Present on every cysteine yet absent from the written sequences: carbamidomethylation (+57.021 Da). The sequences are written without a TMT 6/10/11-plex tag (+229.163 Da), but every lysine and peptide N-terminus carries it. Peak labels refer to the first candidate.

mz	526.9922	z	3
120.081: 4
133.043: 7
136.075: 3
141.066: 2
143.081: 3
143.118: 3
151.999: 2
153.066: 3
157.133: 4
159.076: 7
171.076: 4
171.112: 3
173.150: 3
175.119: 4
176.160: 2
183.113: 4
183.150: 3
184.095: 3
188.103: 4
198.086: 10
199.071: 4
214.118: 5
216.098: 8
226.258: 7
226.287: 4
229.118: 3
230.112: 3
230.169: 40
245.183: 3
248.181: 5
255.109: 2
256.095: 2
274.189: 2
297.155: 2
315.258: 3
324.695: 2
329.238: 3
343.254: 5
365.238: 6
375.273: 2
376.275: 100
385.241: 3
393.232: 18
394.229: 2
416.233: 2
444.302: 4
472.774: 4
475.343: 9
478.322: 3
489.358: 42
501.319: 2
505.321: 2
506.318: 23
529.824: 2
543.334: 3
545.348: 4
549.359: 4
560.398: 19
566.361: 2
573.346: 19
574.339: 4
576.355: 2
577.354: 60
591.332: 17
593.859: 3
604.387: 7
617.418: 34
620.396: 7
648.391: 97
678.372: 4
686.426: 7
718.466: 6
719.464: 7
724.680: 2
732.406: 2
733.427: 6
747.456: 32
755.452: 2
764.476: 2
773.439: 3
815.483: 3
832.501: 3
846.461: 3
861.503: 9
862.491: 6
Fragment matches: 136.08 -> Y immonium; 141.07 -> TG-H2O internal; 143.08 -> AA internal; 143.12 -> AV-CO internal; 159.08 -> TG internal; 171.11 -> AV internal; 188.10 -> NT-CO internal; 198.09 -> NT-H2O internal; 214.12 -> VN internal; 216.10 -> NT internal; 230.11 -> TGA internal; 230.17 -> whole tag; 245.18 -> y2++; 365.24 -> a1; 376.28 -> y1; 393.23 -> b1; 478.32 -> a2; 489.36 -> y2; 506.32 -> b2; 549.36 -> a3; 560.40 -> y3; 577.35 -> b3; 617.42 -> y4; 620.40 -> a4; 648.39 -> b4; 718.47 -> y5; 719.46 -> a5; 747.46 -> b5; 815.48 -> y6-NH3; 832.50 -> y6; 861.50 -> b6
Interpretation: YLAAVNTGAIK (high, 99%)
Chemical formula: C67[13C]8H125N15[15N]2O19 | Bonds covered: 10 of 10 | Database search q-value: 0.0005 | Protein: Biorientation of chromosomes in cell division protein 1-like 1 (BOD1L1, Q8NFC6) | Protein positions: 2525-2535 | Taxon: Homo sapiens | Observed mass: 1577.955 Da | Stretches of unproven order: none

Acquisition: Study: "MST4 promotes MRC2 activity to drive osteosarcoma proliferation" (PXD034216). Source species: Homo sapiens. Recorded for this sample: strain: SaOS-2; material: osteosarcoma cells; tmt mix: MST4 overexpression and empty vector control, three replicates each. Peptides were generated by digestion with trypsin. Which instrument and fragmentation? Orbitrap Fusion and HCD.